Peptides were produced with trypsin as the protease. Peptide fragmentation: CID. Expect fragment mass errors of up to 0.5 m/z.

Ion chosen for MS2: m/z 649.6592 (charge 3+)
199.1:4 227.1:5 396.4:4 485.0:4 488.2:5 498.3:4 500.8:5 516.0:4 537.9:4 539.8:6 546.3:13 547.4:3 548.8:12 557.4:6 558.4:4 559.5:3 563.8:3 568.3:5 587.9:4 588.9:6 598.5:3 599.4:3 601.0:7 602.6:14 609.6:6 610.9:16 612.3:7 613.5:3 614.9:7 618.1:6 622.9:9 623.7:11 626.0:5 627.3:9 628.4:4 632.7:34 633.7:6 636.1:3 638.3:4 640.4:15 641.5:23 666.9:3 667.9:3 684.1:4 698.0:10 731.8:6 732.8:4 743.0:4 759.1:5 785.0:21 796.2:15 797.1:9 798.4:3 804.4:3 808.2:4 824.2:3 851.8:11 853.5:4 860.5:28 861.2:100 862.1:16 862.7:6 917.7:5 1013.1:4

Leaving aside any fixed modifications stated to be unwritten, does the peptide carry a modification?
No modifications to list.

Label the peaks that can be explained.
y9++	546.3
y10++ +L	602.6
y13++ +EEE	796.2
y14++ +E	861.2
b2 +LI	227.1
a2	199.1

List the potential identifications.
LIEEEELPADQKEEFK
Posterior probability: 0.99

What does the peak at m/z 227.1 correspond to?
That peak, m/z 227.1, is b2: the first 2 residues (LI), charge 1+.

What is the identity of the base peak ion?
m/z 861.2 is y14++: the last 14 residues (EEEELPADQKEEFK), charge 2+.

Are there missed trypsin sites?
1 left uncut: after K12.

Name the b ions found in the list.
b2.